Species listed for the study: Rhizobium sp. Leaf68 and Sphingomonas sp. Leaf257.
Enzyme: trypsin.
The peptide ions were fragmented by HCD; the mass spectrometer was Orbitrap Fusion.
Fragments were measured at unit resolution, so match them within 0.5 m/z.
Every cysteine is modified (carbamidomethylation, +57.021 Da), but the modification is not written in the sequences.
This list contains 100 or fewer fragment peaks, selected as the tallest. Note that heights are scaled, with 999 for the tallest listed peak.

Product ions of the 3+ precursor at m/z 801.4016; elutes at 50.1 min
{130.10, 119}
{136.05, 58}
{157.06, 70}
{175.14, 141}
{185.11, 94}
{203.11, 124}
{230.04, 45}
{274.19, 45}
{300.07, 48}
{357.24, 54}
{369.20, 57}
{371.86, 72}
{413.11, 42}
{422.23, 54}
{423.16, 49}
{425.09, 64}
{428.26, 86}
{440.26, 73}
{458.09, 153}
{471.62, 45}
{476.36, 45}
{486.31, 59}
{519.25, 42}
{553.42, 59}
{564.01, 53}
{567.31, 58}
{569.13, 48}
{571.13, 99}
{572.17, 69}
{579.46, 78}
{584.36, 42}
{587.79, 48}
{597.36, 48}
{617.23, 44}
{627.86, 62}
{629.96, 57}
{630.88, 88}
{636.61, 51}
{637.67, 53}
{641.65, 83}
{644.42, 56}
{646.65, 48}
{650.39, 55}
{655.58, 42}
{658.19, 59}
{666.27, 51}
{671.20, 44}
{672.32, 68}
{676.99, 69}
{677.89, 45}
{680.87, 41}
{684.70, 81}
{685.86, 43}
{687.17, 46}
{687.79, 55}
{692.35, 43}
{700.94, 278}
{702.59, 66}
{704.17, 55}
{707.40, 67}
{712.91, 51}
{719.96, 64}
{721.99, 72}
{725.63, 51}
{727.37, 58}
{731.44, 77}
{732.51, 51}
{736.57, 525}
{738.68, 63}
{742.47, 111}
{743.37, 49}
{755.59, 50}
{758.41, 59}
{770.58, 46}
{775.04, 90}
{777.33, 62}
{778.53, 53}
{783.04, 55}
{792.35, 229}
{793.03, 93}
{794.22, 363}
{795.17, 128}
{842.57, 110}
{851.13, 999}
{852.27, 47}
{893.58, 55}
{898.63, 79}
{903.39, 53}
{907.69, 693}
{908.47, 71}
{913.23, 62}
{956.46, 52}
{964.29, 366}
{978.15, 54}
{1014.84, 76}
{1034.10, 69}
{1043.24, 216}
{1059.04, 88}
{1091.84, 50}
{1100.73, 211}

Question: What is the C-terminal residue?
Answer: Arginine, R.

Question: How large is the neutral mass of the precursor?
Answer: Take the m/z, subtract 1.00728, multiply what remains by 3, and you get 2401.183 Da.

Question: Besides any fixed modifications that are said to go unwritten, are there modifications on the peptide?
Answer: Modifications to report: none.

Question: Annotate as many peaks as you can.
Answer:
175.14: y1 +R
274.19: y2 +V
428.26: y4 +PG
584.36: y5 +R
742.47: y7 +AS
672.32: y13++
700.94: y14++ +G
736.57: y15++ +A
794.22: y16++ +D
851.13: y17++ +N
907.69: y18++ +I
964.29: y19++ +L
1043.24: y21++ +GT
1100.73: y22++ +D
203.11: b2 +TT
185.11: b2-H2O
300.07: b3-H2O
458.09: b5-H2O
743.37: y7 M+1

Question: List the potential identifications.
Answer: TTDGTLINDAGTGNTLDASRPGVR
Estimated probability: 0.99

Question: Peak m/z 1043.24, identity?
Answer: m/z 1043.24 corresponds to y21++, i.e. the last 21 residues (GTLINDAGTGNTLDASRPGVR), charge 2+.

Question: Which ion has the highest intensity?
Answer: The peak at m/z 851.13 comes from y17++, that is, the last 17 residues (NDAGTGNTLDASRPGVR), charge 2+.

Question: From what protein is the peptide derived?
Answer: Glycogen debranching protein (NS258_12430, A0A147J736, Sphingomonas sanguinis), residues 270 to 293.

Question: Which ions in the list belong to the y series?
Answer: y1, y2, y4, y5, y7, y13, y14, y15, y16, y17, y18, y19, y21 and y22.